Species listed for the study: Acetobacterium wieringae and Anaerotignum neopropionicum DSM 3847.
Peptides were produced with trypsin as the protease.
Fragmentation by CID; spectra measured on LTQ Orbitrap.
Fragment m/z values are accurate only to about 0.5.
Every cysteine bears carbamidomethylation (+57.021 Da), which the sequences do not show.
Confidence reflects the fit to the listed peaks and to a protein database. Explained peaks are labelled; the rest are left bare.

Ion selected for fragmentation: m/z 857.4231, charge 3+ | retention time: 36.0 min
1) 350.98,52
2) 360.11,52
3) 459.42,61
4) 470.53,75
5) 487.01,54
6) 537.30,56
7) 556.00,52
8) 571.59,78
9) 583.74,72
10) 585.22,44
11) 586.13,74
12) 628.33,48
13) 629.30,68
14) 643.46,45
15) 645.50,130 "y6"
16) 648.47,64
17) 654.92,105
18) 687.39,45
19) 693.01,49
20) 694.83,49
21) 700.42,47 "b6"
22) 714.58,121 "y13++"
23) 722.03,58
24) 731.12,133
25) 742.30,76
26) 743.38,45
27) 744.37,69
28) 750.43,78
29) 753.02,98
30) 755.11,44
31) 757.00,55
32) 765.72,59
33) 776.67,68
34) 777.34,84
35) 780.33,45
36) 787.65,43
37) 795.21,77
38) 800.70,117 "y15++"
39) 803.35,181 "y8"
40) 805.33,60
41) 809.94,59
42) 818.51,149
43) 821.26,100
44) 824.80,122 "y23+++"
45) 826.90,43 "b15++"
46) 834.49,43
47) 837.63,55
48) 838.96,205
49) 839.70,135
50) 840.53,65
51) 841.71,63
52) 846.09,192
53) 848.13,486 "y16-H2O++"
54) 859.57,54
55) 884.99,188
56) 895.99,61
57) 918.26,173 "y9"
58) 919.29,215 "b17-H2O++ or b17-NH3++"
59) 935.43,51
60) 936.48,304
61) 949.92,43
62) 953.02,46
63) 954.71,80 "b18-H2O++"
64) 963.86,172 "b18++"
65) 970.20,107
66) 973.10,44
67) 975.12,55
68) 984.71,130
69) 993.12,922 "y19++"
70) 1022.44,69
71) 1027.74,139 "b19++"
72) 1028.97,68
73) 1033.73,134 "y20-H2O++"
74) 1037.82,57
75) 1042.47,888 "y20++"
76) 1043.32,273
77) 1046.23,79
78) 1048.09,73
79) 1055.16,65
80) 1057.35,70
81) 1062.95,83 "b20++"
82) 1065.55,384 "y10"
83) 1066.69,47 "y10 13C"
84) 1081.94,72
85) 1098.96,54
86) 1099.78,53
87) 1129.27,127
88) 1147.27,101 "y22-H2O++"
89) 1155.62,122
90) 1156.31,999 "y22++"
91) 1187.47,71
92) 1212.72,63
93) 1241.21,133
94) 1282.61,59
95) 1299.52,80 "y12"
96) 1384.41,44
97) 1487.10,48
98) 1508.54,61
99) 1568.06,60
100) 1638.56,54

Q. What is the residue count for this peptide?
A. Residue count: 24.

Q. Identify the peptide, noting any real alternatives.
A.
- VCNLVNGTLGDKSFFDSAQAGLEK, almost certain